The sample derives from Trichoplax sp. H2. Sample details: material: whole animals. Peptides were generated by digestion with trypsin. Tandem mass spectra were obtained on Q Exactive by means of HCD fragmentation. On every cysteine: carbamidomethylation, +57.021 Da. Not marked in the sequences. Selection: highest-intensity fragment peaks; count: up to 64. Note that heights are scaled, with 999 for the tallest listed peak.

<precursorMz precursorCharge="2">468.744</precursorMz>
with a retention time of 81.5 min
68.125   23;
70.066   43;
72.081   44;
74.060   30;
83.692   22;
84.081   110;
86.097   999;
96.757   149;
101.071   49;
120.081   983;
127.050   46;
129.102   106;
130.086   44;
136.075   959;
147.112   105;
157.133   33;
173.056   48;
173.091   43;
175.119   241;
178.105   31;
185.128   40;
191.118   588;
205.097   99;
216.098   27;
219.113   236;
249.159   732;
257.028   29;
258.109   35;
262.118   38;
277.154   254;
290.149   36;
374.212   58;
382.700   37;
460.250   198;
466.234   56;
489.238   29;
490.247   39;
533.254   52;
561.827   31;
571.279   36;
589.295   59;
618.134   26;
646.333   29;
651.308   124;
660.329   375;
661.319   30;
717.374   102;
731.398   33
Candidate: YLAEVADR
Reliability: secure
Next best: nothing close
PTMs: none
Molecular formula: C41H65N11O14
Intensity explained: 53%
Bonds covered: 5 of 7
Protein: 14-3-3 domain-containing protein (TRIADDRAFT_63361, B3S468)
Residues: 132-139
Precursor neutral mass: 935.473 Da
Explained peaks:
68.125   23 (n/a);
70.066   43 (n/a);
72.081   44 (Imm-V);
74.060   30 (n/a);
83.692   22 (n/a);
84.081   110 (n/a);
86.097   999 (Imm-L/I);
96.757   149 (n/a);
101.071   49 (n/a);
120.081   983 (n/a);
127.050   46 (n/a);
129.102   106 (n/a);
130.086   44 (n/a);
136.075   959 (Imm-Y);
147.112   105 (n/a);
157.133   33 (int LA-CO);
173.056   48 (n/a);
173.091   43 (n/a);
175.119   241 (y1);
178.105   31 (n/a);
185.128   40 (int LA);
191.118   588 (n/a);
205.097   99 (n/a);
216.098   27 (n/a);
219.113   236 (n/a);
249.159   732 (a2);
257.028   29 (n/a);
258.109   35 (n/a);
262.118   38 (n/a);
277.154   254 (b2);
290.149   36 (y2);
374.212   58 (n/a);
382.700   37 (n/a);
460.250   198 (y4);
466.234   56 (n/a);
489.238   29 (n/a);
490.247   39 (n/a);
533.254   52 (n/a);
561.827   31 (n/a);
571.279   36 (y5-H2O);
589.295   59 (y5);
618.134   26 (n/a);
646.333   29 (n/a);
651.308   124 (n/a);
660.329   375 (y6);
661.319   30 (n/a);
717.374   102 (n/a);
731.398   33 (n/a)